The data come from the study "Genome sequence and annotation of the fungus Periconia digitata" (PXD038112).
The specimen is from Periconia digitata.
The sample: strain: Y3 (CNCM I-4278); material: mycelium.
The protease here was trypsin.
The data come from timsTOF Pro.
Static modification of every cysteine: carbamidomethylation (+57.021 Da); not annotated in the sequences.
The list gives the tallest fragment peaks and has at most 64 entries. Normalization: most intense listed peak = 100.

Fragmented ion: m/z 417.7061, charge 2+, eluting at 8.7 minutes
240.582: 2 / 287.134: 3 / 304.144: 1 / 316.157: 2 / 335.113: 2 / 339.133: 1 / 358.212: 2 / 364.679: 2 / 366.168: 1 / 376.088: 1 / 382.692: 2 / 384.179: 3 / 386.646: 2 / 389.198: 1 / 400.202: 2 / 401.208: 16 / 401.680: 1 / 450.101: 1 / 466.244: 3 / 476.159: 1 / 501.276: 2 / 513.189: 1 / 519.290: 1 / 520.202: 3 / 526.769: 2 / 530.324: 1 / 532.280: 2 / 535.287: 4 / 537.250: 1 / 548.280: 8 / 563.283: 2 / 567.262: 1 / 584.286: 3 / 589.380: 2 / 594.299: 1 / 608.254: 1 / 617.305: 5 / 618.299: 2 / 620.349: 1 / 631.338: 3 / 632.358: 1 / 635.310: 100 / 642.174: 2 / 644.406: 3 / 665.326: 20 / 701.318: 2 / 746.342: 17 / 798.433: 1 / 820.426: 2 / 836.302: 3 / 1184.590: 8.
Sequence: AQSFPER
Confidence: likely, 80%
Measured neutral mass: 833.398 Da
Matched peaks: y3 401.21, y4 548.28, y5 635.31, b3 287.13, y5-H2O 617.31, y5-NH3 618.30, y6-NH3 746.34